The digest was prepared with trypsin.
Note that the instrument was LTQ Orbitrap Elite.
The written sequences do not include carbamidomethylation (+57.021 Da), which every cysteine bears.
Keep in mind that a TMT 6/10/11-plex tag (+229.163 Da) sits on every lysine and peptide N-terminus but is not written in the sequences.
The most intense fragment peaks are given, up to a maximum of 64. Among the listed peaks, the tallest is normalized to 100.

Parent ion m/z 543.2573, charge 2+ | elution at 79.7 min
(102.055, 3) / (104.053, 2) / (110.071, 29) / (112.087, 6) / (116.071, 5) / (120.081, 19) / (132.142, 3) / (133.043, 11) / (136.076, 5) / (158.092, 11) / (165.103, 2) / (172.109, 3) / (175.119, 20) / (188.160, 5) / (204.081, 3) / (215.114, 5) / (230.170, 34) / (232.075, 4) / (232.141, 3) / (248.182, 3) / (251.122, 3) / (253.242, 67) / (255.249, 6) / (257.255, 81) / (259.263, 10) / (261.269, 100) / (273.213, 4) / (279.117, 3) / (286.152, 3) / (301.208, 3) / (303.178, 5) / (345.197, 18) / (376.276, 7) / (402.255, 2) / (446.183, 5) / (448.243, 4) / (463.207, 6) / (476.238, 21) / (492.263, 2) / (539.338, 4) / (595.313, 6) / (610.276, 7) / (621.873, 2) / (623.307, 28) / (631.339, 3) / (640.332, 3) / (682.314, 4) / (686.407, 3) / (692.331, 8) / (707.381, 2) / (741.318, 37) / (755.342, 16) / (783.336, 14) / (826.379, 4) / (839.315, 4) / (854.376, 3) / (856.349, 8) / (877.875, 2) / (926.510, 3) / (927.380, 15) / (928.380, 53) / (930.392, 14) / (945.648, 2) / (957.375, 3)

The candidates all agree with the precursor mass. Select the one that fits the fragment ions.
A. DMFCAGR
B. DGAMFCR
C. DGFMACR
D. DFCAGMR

A, which is DMFCAGR. Ion types: b and y; matched: 11 for A, 3 for B, 3 for C and 4 for D.

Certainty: almost certain
Peak annotations: y6 at 741.32, tag ion at 230.17, b3 at 623.31, b2 at 476.24, y1 at 175.12, immonium F at 120.08, b1 at 345.20, a4 at 755.34, b4 at 783.34, y1-NH3 at 158.09, immonium C(cam) at 133.04, y5 at 610.28, a3 at 595.31, immonium R-NH3 at 112.09, y4 at 463.21, y4-NH3 at 446.18, y3 at 303.18, y2-NH3 at 215.11, a2 at 448.24, a5 at 826.38, b5 at 854.38, y2 at 232.14, y3-NH3 at 286.15, immonium M at 104.05